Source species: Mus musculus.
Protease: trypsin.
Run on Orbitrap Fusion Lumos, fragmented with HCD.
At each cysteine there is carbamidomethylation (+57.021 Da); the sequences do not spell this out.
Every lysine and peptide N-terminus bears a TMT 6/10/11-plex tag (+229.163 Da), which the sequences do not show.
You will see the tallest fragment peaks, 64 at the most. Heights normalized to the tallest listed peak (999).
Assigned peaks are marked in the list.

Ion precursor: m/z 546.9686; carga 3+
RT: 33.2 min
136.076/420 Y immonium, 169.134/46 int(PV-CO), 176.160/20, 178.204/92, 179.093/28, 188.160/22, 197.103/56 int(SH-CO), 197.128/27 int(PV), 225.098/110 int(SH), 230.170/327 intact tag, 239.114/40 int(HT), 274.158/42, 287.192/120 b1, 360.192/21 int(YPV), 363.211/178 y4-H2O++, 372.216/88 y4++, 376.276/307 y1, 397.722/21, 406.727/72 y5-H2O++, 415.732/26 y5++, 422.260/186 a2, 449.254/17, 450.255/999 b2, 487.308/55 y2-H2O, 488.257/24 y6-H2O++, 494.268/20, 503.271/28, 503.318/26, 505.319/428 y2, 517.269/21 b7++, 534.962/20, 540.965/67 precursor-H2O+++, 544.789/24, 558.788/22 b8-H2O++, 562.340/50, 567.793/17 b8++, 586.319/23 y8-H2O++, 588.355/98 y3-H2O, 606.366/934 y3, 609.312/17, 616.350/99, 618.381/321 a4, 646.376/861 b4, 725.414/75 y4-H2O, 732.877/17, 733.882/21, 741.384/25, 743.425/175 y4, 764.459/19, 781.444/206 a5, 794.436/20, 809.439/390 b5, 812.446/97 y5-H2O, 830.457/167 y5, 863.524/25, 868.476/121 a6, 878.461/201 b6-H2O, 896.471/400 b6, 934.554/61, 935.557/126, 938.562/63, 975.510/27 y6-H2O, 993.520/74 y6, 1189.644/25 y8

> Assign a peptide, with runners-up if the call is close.
GYPVYSHTEK
P(correct): 0.99
Other possibilities: none in contention

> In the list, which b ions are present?
b1, b2, b4, b5, b6, b7 and b8.